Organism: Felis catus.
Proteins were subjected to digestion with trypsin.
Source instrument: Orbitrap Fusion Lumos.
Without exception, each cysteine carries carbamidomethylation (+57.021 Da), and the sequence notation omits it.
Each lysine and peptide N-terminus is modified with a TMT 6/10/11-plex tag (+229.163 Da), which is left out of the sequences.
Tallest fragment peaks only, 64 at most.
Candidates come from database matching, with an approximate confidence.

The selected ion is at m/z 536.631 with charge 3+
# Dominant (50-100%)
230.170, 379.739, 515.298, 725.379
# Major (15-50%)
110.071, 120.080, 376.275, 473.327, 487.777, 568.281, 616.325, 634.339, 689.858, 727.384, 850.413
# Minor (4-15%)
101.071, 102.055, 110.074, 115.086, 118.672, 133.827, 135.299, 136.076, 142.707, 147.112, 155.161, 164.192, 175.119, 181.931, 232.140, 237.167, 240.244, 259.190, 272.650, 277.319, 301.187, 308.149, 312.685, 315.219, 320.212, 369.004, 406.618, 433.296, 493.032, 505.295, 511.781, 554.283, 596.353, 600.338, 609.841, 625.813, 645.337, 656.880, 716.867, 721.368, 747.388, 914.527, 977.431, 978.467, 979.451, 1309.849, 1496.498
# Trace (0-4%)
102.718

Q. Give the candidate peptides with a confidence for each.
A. FQESEERPK - 0.99

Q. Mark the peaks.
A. 101.071 (imm. Q), 102.055 (imm. E), 120.080 (imm. F), 230.170 (tag ion), 237.167 (y2^2+), 315.219 (y3^2+), 376.275 (y1), 379.739 (y4^2+), 473.327 (y2), 487.777 (y6^2+), 505.295 (b2), 568.281 (b7^2+), 616.325 (y8^2+), 634.339 (b3), 721.368 (b4), 850.413 (b5), 979.451 (b6)

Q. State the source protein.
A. Heat shock 70 kDa protein 4 (HSPA4, A0ABI7ZTF3), residues 707 to 715.

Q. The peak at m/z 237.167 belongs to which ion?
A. m/z 237.167 is assigned as y2^2+, that is, the last 2 residues (PK), charge 2+.

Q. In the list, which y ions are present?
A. y1, y2, y3, y4, y6 and y8.

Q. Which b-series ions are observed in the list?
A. b2, b3, b4, b5, b6 and b7.